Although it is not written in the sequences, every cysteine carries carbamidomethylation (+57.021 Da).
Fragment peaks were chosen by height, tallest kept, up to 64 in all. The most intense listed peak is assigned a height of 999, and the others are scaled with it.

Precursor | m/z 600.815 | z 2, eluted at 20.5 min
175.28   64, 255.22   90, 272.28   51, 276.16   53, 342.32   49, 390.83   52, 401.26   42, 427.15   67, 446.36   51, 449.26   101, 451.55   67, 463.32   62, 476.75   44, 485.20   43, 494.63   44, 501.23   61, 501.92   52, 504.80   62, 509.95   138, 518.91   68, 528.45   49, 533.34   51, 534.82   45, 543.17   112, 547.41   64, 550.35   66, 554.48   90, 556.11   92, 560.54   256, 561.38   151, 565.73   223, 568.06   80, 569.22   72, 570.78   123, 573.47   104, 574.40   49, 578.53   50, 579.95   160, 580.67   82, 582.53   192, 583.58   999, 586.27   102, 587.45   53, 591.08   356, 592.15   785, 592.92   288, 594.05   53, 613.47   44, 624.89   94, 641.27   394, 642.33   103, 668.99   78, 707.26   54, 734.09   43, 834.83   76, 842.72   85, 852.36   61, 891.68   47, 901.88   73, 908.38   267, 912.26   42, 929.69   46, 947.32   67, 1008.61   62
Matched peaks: y1 = 175.28; y2-17 = 255.22; y2 = 272.28; y3-17 = 342.32; b4 = 560.54; precursor-18^2+ = 592.15; y6 = 641.27; y6 M+1 = 642.33; b7 = 842.72; b8 = 929.69; b9-18 = 1008.61
Best candidate: FQQRPGQSPR [0.98]
Mods: none; Monoisotopic mass: 1199.6160 Da; Intensity explained: 26%; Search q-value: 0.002; Observed mass: 1199.615 Da; Peptide ends: one end was not made by the enzyme

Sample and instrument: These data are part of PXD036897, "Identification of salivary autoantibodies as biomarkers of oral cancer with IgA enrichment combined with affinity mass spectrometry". Derived from Homo sapiens. Sample details: run type: fraction series; strain: OECM-1 and SCC4 cell lysate (mixed); material: antigens immunoprecipitated with salivary IgA; treatment: pull-down with pooled salivary IgA (peptide M beads); extract: SDS-PAGE in-gel tryptic digest; fraction: gel slice 09. Protein digestion was performed with trypsin. The spectra come from LTQ Orbitrap XL, and fragmentation was by CID. The fragment scans are low resolution (about ±0.5 m/z).